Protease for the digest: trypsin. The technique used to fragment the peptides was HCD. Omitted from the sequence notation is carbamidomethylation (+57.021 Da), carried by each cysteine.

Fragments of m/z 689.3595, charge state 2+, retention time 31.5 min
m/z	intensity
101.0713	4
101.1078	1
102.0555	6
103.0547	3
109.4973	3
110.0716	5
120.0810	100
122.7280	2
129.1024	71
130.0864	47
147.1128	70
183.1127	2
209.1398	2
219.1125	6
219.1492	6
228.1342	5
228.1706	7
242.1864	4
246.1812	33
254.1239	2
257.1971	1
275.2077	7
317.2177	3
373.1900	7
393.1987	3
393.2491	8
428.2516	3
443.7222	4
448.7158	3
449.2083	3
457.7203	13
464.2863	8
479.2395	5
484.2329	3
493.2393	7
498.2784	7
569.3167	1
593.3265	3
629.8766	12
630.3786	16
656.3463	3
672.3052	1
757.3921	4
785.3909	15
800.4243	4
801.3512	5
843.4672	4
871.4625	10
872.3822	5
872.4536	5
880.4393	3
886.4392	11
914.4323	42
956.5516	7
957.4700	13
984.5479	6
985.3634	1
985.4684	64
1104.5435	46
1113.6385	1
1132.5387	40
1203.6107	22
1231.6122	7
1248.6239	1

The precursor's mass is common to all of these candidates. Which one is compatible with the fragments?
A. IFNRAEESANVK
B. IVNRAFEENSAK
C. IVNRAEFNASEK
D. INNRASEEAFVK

Candidate D, INNRASEEAFVK. b and y ions matched: 4 for A, 2 for B, 2 for C and 18 for D.

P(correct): 99%
Fragment annotation: 120.0810 = immonium F | 129.1024 = y1-H2O | 147.1128 = y1 | 985.4684 = b9 | 130.0864 = y1-NH3 | 1104.5435 = a10 | 914.4323 = b8 | 1132.5387 = b10 | 246.1812 = y2 | 1203.6107 = a11 | 785.3909 = b7 | 957.4700 = a9 | 457.7203 = b8(2+) | 886.4392 = a8 | 464.2863 = y4 | 393.2491 = y3 | 228.1706 = y2-H2O | 498.2784 = b4 | 1231.6122 = b11 | 493.2393 = b9(2+) | 102.0555 = immonium E | 219.1125 = int(AF) | 228.1342 = b2 | 757.3921 = a7 | 448.7158 = b8-H2O(2+) | 484.2329 = b9-H2O(2+) | 656.3463 = b6 | 449.2083 = b8-NH3(2+) | 393.1987 = b7(2+) | 593.3265 = y5 | 880.4393 = y8 | 569.3167 = b5 | 101.1078 = immonium K